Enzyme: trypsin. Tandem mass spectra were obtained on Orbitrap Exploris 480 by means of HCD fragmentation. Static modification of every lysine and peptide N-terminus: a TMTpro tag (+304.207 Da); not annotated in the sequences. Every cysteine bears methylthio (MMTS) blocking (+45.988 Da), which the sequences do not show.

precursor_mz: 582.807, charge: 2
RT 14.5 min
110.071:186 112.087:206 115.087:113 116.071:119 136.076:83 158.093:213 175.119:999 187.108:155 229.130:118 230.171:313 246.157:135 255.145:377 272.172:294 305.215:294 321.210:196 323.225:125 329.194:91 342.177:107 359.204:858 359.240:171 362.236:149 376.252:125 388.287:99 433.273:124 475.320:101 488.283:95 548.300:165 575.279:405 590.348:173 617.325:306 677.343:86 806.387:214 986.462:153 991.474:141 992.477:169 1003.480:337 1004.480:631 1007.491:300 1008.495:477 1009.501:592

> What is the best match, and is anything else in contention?
1. QDEEALR | 90%
2. QDEELAR | 5%

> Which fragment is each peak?
m/z 112.087: imm R-NH3
m/z 158.093: y1-NH3
m/z 175.119: y1
m/z 305.215: whole tag
m/z 359.240: y3
m/z 433.273: b1
m/z 488.283: y4
m/z 548.300: b2
m/z 617.325: y5
m/z 677.343: b3
m/z 806.387: b4

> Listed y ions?
y1, y3, y4 and y5.

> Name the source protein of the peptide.
TBC1 domain family member 16 (TBC1D16, Q8TBP0), residues 90 to 96.